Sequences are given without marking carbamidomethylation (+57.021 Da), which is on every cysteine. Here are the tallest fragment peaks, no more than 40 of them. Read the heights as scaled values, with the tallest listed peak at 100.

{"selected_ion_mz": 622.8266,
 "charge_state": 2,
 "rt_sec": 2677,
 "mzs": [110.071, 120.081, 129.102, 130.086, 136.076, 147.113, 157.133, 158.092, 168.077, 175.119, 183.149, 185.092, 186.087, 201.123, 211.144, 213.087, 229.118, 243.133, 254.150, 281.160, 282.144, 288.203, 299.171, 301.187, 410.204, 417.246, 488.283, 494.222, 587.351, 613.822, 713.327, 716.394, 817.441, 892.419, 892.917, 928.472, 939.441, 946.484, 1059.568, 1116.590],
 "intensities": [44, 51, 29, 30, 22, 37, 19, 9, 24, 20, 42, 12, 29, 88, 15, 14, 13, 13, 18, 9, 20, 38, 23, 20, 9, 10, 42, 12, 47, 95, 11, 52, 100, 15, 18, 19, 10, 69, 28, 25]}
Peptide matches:
1) QGLETEVAELR (confidence 0.99)
Theoretical neutral mass: 1243.6408 Da | Error: -1.8 ppm | Explained intensity: 66% | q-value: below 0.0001 | Organism: Mus musculus | Measured neutral mass: 1243.639 Da | Stretches of unproven order: none
Peak labels:
mz,ion
175.119,y1
288.203,y2
417.246,y3
488.283,y4
587.351,y5
716.394,y6
817.441,y7
946.484,y8
1059.568,y9
1116.590,y10
186.087,b2
299.171,b3
928.472,y8-H2O
168.077,b2-H2O
281.160,b3-H2O
282.144,b3-NH3
410.204,b4-H2O
939.441,b9-H2O
158.092,a2
613.822,precursor-H2O++
201.123,internal-EV-CO
229.118,internal-EV
243.133,internal-LE

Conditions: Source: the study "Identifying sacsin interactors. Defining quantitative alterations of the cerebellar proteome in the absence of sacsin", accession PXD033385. The study's record names Homo sapiens and Mus musculus. Enzyme: trypsin. Peptide fragmentation: HCD.